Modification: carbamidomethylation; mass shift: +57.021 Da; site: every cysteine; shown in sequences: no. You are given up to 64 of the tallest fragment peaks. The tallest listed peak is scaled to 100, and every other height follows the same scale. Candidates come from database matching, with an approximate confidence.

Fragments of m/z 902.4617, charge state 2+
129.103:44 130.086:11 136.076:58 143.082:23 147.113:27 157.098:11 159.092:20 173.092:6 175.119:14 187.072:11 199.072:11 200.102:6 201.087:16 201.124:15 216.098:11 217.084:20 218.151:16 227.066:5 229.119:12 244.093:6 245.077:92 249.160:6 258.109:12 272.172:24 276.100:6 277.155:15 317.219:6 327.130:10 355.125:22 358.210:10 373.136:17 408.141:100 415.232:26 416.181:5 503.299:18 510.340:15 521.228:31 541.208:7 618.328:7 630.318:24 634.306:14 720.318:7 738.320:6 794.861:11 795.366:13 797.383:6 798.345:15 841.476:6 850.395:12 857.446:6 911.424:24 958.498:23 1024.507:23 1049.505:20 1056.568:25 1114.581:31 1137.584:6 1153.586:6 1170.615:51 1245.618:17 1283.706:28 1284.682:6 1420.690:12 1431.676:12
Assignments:
* 129.103 = y1-H2O
* 130.086 = y1-NH3
* 136.076 = imm(Y)
* 147.113 = y1
* 216.098 = int(SQ)
* 217.084 = a2
* 227.066 = b2-H2O
* 245.077 = b2
* 249.160 = int(YL-CO)
* 277.155 = int(YL)
* 408.141 = b3
* 510.340 = y4
* 521.228 = b4
* 634.306 = b5
* 841.476 = y7
* 1056.568 = y9
* 1153.586 = y10-NH3
* 1170.615 = y10
* 1283.706 = y11
Best match: DEYLINSQTTEHIIK [0.99]
Modifications: none
Elemental formula: C79H126N20O28
Monoisotopic mass: 1802.9050 Da
Matched intensity: 48%
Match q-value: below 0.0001
Species: Mus musculus
Neutral mass: 1802.909 Da

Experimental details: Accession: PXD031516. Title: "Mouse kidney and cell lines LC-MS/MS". Source organism: Mus musculus. Protein cleavage by trypsin. Note that fragmentation was by HCD.